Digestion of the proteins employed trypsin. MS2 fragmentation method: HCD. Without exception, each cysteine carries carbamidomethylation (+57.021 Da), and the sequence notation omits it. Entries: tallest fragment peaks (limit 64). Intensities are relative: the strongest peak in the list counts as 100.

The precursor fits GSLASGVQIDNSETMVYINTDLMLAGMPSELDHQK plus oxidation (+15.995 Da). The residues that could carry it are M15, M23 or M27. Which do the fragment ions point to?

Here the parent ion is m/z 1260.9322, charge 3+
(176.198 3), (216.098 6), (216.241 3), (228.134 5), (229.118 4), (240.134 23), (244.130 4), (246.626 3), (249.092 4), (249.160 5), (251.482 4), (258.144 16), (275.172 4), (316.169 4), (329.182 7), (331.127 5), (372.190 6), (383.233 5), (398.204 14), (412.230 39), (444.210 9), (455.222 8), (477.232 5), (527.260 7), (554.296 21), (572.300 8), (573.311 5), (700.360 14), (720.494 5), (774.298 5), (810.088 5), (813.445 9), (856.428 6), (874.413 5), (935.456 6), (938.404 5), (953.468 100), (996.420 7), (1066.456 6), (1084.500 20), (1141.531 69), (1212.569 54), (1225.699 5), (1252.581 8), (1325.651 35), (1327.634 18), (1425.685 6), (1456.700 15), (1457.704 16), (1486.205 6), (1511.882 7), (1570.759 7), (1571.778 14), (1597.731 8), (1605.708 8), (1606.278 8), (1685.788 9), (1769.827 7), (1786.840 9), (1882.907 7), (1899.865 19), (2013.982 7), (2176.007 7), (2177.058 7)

The site is M15: GSLASGVQIDNSETM[+15.9949]VYINTDLMLAGMPSELDHQK. The signal assigned to y13 at 1456.700, y17 at 1899.865 and y19 at 2176.007 is compatible with M15 and not with M23. y10 at 1141.531, y11 at 1212.569 and y12 at 1325.651 will fit M15 but will not fit M27.

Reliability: 99%
Assigned peaks:
275.17	y2
412.23	y3
527.26	y4
856.43	y7
953.47	y8
477.23	y8++
1084.50	y9
1141.53	y10
1212.57	y11
1325.65	y12
1456.70	y13
1899.87	y17
2176.01	y19
258.14	b3
329.18	b4
572.30	b7
700.36	b8
813.45	b9
935.46	y8-H2O
240.13	b3-H2O
398.20	b5-H2O
455.22	b6-H2O
554.30	b7-H2O
216.10	NT internal
228.13	VQ internal
229.12	ID internal
244.13	SGV internal
249.09	TM[+15.9949] internal
316.17	MLA internal
331.13	NSE internal
372.19	SGVQ internal
444.21	INTD internal
1457.70	y13 M+1